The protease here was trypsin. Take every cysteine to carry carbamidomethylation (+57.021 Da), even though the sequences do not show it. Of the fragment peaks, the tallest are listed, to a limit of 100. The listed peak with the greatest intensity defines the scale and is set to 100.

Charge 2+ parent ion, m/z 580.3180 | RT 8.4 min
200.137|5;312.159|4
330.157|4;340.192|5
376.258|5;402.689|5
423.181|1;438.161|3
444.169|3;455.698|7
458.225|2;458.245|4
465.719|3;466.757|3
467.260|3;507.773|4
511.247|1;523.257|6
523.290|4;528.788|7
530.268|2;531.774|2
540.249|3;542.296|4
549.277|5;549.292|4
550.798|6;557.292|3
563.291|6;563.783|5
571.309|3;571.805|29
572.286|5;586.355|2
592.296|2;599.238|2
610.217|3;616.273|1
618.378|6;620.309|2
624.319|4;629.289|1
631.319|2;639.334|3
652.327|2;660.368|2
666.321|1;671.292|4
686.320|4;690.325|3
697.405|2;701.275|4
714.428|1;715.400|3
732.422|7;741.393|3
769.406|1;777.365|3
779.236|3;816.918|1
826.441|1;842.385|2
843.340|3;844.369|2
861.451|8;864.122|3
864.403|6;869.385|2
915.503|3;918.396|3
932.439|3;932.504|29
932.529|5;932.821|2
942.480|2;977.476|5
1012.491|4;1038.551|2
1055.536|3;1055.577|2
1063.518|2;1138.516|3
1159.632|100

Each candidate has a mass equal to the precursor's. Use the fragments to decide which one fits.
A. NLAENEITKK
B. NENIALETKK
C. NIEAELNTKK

Option A, NLAENEITKK.

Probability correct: 99%
Assigned peaks: a2 = 200.137, y3 = 376.258, int(AENE) = 444.169, int(NEIT) = 458.225, y8-17^2 = 458.245, y8^2 = 466.757, y8^2+i = 467.260, y9^2 = 523.290, precursor-18^2 = 571.309, precursor-17^2 = 571.805, y5 = 618.378, b6 = 671.292, y6-18 = 714.428, y6-17 = 715.400, y6 = 732.422, y7 = 861.451, y8 = 932.504, precursor = 1159.632